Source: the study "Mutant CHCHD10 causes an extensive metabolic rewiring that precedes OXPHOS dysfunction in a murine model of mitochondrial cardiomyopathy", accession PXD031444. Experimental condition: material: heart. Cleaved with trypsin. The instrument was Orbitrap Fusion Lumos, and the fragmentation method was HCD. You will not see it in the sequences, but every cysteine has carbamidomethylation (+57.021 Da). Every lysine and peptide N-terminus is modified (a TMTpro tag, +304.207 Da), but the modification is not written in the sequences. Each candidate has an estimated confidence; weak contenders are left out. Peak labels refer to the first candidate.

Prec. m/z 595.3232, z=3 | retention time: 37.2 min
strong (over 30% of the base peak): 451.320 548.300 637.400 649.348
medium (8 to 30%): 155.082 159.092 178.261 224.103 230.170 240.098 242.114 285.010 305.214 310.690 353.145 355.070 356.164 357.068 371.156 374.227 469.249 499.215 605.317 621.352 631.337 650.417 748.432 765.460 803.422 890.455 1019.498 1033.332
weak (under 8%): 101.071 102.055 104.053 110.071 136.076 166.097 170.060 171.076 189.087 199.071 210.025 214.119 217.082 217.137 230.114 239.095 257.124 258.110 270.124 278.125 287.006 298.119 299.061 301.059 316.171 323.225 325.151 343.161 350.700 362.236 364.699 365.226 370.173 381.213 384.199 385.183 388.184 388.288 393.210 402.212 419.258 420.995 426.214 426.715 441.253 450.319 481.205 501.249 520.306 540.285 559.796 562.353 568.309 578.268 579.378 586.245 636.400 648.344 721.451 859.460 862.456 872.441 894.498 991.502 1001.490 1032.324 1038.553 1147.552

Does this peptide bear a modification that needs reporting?
Modifications to report: none.

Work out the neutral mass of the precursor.
1782.948 Da [(m/z − 1.00728) × 3].

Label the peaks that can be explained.
101.07 (imm. Q) | 102.06 (imm. E) | 155.08 (int(PG)) | 159.09 (imm. W) | 189.09 (int(SE-CO)) | 199.07 (int(SE-H2O)) | 217.08 (int(SE)) | 224.10 (int(PGS-H2O)) | 230.11 (int(EQ-CO)) | 240.10 (int(EQ-H2O)) | 242.11 (int(PGS)) | 258.11 (int(EQ)) | 305.21 (tag ion) | 310.69 (y2-NH3++) | 343.16 (int(TPGS)) | 362.24 (b1) | 371.16 (int(PGSE)) | 419.26 (b2) | 451.32 (y1) | 499.22 (int(PGSEQ)) | 520.31 (a3) | 548.30 (b3) | 559.80 (y7-NH3++) | 568.31 (y7++) | 621.35 (a4) | 631.34 (b4-H2O) | 637.40 (y2) | 649.35 (b4) | 748.43 (y3-NH3) | 765.46 (y3) | 803.42 (b6) | 862.46 (a7) | 872.44 (b7-H2O) | 890.46 (b7) | 894.50 (y4) | 991.50 (a8) | 1001.49 (b8-H2O) | 1019.50 (b8) | 1038.55 (y6) | 1147.55 (b9)

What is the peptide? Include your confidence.
GGETPGSEQWK
Posterior probability: 0.99
Also possible: none

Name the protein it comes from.
C-Jun-amino-terminal kinase-interacting protein 4 (Spag9, Q58A65), residues 223 to 233.

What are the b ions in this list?
b1, b2, b3, b4, b6, b7, b8 and b9.

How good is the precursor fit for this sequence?
The calculated value is m/z 595.3205, and the resulting error is +4.5 ppm.